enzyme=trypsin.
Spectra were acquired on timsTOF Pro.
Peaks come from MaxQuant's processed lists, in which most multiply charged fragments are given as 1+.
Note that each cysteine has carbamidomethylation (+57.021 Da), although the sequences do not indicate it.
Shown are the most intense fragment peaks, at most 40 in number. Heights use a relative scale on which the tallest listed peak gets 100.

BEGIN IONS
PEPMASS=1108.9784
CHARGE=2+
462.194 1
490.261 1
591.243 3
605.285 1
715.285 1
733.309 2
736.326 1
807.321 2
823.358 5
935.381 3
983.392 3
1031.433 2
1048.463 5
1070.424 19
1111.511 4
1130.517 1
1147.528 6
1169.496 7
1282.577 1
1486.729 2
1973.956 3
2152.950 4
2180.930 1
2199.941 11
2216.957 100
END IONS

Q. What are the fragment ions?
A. y4 at 490.261, y5 +D at 605.285, y6 +M at 736.326, y7 +S at 823.358, y8 +C at 983.392, y9 +S at 1070.424, y10 +V at 1169.496, y11 +L at 1282.577, b4 at 462.194, b5 +E at 591.243, b7 +SE at 807.321, b8 +Q at 935.381, b9 +L at 1048.463, b10 +V at 1147.528, b9-NH3 at 1031.433, b10-NH3 at 1130.517, precursor at 2216.957

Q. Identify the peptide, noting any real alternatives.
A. M[Oxidation]TVNESEQLVSCSMDDTVR
Assignment confidence: secure

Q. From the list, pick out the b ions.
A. b4, b5, b7, b8, b9 and b10.